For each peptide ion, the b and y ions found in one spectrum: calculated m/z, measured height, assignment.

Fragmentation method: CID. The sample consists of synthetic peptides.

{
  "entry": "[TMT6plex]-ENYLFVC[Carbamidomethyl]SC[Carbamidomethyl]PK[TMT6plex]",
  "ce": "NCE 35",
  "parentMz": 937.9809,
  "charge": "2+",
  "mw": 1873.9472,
  "msms": [[359.213, 12, "b1"], [376.276, 12, "y1"], [473.256, 100, "b2"], [563.783, 1, "y7²⁺"], [633.359, 18, "y3"], [636.319, 48, "b3"], [720.391, 33, "y4"], [749.403, 75, "b4"], [880.422, 99, "y5"], [896.472, 89, "b5"], [979.490, 65, "y6"], [995.540, 70, "b6"], [1126.559, 81, "y7"], [1155.571, 23, "b7"], [1239.643, 37, "y8"], [1242.603, 15, "b8"], [1402.706, 41, "y9"], [1499.686, 3, "b10"], [1516.749, 19, "y10"]]
}

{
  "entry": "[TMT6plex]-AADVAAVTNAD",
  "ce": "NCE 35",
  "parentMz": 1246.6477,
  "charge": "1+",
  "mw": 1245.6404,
  "msms": [[372.244, 3, "b2"], [487.271, 61, "b3"], [586.340, 33, "b4"], [657.377, 61, "b5"], [728.414, 94, "b6"], [827.482, 100, "b7"], [928.530, 29, "b8"], [1042.573, 37, "b9"], [1113.610, 74, "b10"]]
}

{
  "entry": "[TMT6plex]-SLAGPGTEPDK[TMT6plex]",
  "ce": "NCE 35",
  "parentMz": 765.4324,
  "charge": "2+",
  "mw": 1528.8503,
  "msms": [[376.276, 100, "y1"], [430.286, 39, "b2"], [486.764, 1, "y7²⁺"], [491.303, 3, "y2"], [501.323, 53, "b3"], [558.345, 41, "b4"], [588.355, 91, "y3"], [655.398, 2, "b5"], [712.419, 7, "b6"], [717.398, 9, "y4"], [813.467, 15, "b7"], [818.446, 8, "y5"], [875.467, 9, "y6"], [942.509, 63, "b8"], [972.520, 46, "y7"], [1029.541, 51, "y8"], [1039.562, 1, "b9"], [1100.578, 28, "y9"], [1154.589, 61, "b10"], [1213.663, 9, "y10"]]
}

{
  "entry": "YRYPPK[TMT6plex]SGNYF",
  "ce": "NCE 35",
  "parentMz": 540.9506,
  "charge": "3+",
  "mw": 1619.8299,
  "msms": [[166.086, 7, "y1"], [320.172, 5, "b2"], [329.150, 10, "y2"], [443.193, 4, "y3"], [472.756, 7, "y6²⁺"], [483.235, 17, "b3"], [500.214, 9, "y4"], [517.803, 41, "b6²⁺"], [521.282, 16, "y7²⁺"], [561.319, 16, "b7²⁺"], [569.808, 20, "y8²⁺"], [580.288, 1, "b4"], [587.246, 8, "y5"], [589.830, 10, "b8²⁺"], [646.851, 59, "b9²⁺"], [651.340, 12, "y9²⁺"], [677.341, 4, "b5"], [728.383, 100, "b10²⁺"], [729.391, 16, "y10²⁺"]]
}

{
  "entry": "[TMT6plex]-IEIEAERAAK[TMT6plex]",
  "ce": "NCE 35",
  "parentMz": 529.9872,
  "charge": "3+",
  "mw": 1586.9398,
  "msms": [[188.642, 2, "y1²⁺"], [337.729, 48, "y4²⁺"], [343.254, 9, "b1"], [376.276, 25, "y1"], [402.250, 20, "y5²⁺"], [437.769, 100, "y6²⁺"], [447.313, 38, "y2"], [472.297, 30, "b2"], [502.290, 5, "y7²⁺"], [518.350, 41, "y3"], [535.806, 20, "b7²⁺"], [558.832, 46, "y8²⁺"], [571.324, 5, "b8²⁺"], [585.381, 18, "b3"], [606.843, 7, "b9²⁺"], [623.354, 34, "y9²⁺"], [674.451, 4, "y4"], [714.424, 66, "b4"], [785.461, 20, "b5"], [914.503, 18, "b6"]]
}

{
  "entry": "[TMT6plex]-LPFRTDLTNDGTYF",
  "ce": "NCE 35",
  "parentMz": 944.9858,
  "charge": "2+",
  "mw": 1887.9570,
  "msms": [[329.150, 2, "y2"], [343.254, 8, "b1"], [536.821, 1, "b7²⁺"], [587.375, 2, "b3"], [644.367, 5, "b9²⁺"], [701.880, 100, "b10²⁺"], [716.289, 2, "y6"], [730.391, 7, "b11²⁺"], [743.477, 1, "b4"], [773.862, 1, "y13²⁺"], [780.915, 16, "b12²⁺"], [817.336, 1, "y7"], [844.524, 2, "b5"], [862.446, 28, "b13²⁺"], [930.420, 3, "y8"], [959.551, 14, "b6"], [1072.635, 3, "b7"], [1173.683, 3, "b8"], [1287.726, 2, "b9"], [1402.753, 2, "b10"], [1459.774, 1, "b11"], [1546.717, 18, "y13"], [1560.822, 2, "b12"]]
}

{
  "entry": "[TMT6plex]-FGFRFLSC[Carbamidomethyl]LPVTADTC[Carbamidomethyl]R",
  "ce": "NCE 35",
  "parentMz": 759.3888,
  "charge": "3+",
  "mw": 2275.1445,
  "msms": [[311.634, 2, "y5²⁺"], [335.150, 1, "y2"], [369.218, 3, "b4²⁺"], [377.239, 4, "b1"], [434.260, 3, "b2"], [436.197, 32, "y3"], [442.753, 2, "b5²⁺"], [460.219, 6, "y8²⁺"], [499.295, 3, "b6²⁺"], [516.761, 3, "y9²⁺"], [542.811, 4, "b7²⁺"], [551.224, 6, "y4"], [581.328, 3, "b3"], [596.776, 2, "y10²⁺"], [622.261, 23, "y5"], [640.292, 4, "y11²⁺"], [679.368, 36, "b9²⁺"], [696.834, 4, "y12²⁺"], [723.309, 57, "y6"], [727.894, 26, "b10²⁺"], [737.430, 100, "b4"], [777.429, 13, "b11²⁺"], [822.377, 5, "y7"], [827.952, 5, "b12²⁺"], [848.419, 2, "y14²⁺"], [863.471, 7, "b13²⁺"], [884.498, 3, "b5"], [919.430, 34, "y8"], [920.984, 47, "b14²⁺"], [921.953, 56, "y15²⁺"], [950.464, 8, "y16²⁺"], [971.508, 7, "b15²⁺"], [997.582, 3, "b6"], [1032.514, 2, "y9"], [1051.524, 10, "b16²⁺"], [1084.614, 2, "b7"], [1192.545, 1, "y10"], [1244.645, 2, "b8"], [1279.577, 2, "y11"], [1357.729, 5, "b9"], [1539.729, 2, "y13"], [1553.850, 1, "b11"]]
}

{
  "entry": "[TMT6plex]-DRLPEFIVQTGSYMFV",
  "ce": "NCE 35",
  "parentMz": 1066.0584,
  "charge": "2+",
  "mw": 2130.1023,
  "msms": [[345.197, 2, "b1"], [501.298, 4, "b2"], [559.258, 1, "y4"], [600.353, 10, "b8²⁺"], [614.382, 6, "b3"], [664.382, 8, "b9²⁺"], [714.906, 9, "b10²⁺"], [743.417, 9, "b11²⁺"], [786.933, 31, "b12²⁺"], [804.360, 1, "y7"], [840.478, 11, "b5"], [868.464, 48, "b13²⁺"], [932.418, 6, "y8"], [933.985, 100, "b14²⁺"], [987.546, 28, "b6"], [1007.519, 80, "b15²⁺"], [1031.487, 3, "y9"], [1100.630, 15, "b7"], [1199.699, 24, "b8"], [1291.639, 1, "y11"], [1327.757, 17, "b9"], [1428.805, 10, "b10"], [1517.734, 1, "y13"], [1572.858, 4, "b12"], [1735.922, 3, "b13"], [1786.920, 6, "y15"], [1866.962, 3, "b14"]]
}

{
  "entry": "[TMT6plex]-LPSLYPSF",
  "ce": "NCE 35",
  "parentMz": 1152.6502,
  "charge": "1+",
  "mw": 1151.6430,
  "msms": [[343.254, 5, "b1"], [350.171, 2, "y3"], [513.234, 2, "y4"], [527.339, 6, "b3"], [640.423, 31, "b4"], [803.486, 100, "b5"], [810.403, 23, "y7"], [900.539, 2, "b6"], [987.571, 19, "b7"]]
}

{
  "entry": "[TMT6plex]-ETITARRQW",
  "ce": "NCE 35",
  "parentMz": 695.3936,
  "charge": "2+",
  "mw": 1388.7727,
  "msms": [[359.213, 14, "b1"], [451.269, 5, "b6²⁺"], [460.260, 7, "b2"], [489.257, 12, "y3"], [516.291, 52, "y8²⁺"], [529.319, 88, "b7²⁺"], [573.345, 7, "b3"], [593.349, 100, "b8²⁺"], [645.358, 5, "y4"], [674.392, 93, "b4"], [745.429, 5, "b5"], [817.443, 2, "y6"], [901.530, 10, "b6"], [1031.574, 12, "y8"]]
}

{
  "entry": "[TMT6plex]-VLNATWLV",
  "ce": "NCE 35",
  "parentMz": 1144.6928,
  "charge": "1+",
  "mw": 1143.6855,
  "msms": [[329.239, 2, "b1"], [442.323, 6, "b2"], [556.366, 13, "b3"], [627.403, 20, "b4"], [728.450, 36, "b5"], [914.530, 57, "b6"], [1027.614, 100, "b7"]]
}

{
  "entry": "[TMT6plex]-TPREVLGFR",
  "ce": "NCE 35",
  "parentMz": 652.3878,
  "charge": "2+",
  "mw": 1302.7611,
  "msms": [[322.187, 9, "y2"], [331.218, 39, "b1"], [357.211, 4, "b4²⁺"], [379.209, 13, "y3"], [406.745, 4, "b5²⁺"], [463.287, 9, "b6²⁺"], [487.283, 65, "y8²⁺"], [492.293, 22, "y4"], [565.332, 61, "b8²⁺"], [584.372, 26, "b3"], [591.361, 87, "y5"], [713.414, 39, "b4"], [720.404, 26, "y6"], [812.483, 9, "b5"], [925.567, 13, "b6"], [973.558, 22, "y8"], [982.588, 9, "b7"], [1129.657, 100, "b8"]]
}

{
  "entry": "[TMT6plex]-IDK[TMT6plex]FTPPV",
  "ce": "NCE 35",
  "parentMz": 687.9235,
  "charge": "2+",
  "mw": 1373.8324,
  "msms": [[215.139, 18, "y2"], [312.192, 81, "y3"], [343.254, 8, "b1"], [413.239, 3, "y4"], [458.281, 44, "b2"], [459.287, 9, "y6²⁺"], [481.807, 27, "b4²⁺"], [516.800, 21, "y7²⁺"], [532.331, 75, "b5²⁺"], [560.308, 3, "y5"], [580.858, 19, "b6²⁺"], [629.384, 41, "b7²⁺"], [815.539, 4, "b3"], [917.566, 32, "y6"], [962.608, 14, "b4"], [1032.593, 10, "y7"], [1063.655, 100, "b5"]]
}